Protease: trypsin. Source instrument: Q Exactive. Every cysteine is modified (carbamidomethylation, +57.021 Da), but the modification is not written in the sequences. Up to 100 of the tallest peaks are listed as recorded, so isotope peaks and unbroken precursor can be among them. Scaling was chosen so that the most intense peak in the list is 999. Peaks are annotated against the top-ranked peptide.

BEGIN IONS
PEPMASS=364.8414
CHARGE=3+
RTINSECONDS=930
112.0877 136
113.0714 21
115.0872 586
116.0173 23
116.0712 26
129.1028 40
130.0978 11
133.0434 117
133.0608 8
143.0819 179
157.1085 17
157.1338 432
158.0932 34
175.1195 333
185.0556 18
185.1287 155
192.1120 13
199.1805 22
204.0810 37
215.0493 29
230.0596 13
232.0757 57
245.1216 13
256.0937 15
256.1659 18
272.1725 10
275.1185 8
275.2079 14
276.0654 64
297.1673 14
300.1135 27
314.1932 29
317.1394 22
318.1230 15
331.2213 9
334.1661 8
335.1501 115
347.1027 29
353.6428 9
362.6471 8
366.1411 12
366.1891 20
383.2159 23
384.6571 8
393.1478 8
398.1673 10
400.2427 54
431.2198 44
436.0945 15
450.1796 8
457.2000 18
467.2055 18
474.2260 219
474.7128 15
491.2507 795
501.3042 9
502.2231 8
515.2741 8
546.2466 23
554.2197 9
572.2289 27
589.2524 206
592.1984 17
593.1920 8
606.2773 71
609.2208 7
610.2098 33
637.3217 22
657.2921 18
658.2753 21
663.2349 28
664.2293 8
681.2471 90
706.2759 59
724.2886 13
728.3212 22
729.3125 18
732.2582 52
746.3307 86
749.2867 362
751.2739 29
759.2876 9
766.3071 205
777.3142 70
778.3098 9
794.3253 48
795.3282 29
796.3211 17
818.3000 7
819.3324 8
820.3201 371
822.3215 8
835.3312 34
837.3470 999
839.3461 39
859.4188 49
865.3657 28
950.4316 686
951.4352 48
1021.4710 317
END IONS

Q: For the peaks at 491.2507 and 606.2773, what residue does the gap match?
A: A difference of 115.0266 is observed; it matches aspartate (D), residue mass 115.0269.

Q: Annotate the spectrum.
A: 175.12 (y1 +R) | 331.22 (y2 +R) | 491.25 (y3 +C) | 606.28 (y4 +D) | 766.31 (y5 +C) | 837.35 (y6 +A) | 950.43 (y7 +I) | 1021.47 (y8 +A) | 143.08 (b2 +AA) | 256.17 (b3 +I) | 157.11 (y1-H2O) | 158.09 (y1-NH3) | 314.19 (y2-NH3) | 474.23 (y3-NH3) | 589.25 (y4-NH3) | 749.29 (y5-NH3) | 819.33 (y6-H2O) | 820.32 (y6-NH3) | 467.21 (y7-NH3++) | 115.09 (a2) | 157.13 (internal-AI-CO) | 185.13 (internal-AI) | 204.08 (internal-AC-CO) | 232.08 (internal-AC) | 276.07 (internal-CD) | 317.14 (internal-CR) | 347.10 (internal-ACD) | 436.09 (internal-CDC) | 592.20 (internal-CDCR) | 112.09 (imm R-NH3) | 133.04 (imm C(cam)) | 951.44 (y7 iso1)

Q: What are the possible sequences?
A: AAIACDCRR
Probability correct: 0.99
Next best: none

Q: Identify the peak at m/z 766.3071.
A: At m/z 766.3071 the ion is y5, which denotes the last 5 residues (CDCRR), charge 1+.

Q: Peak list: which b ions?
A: b2 and b3.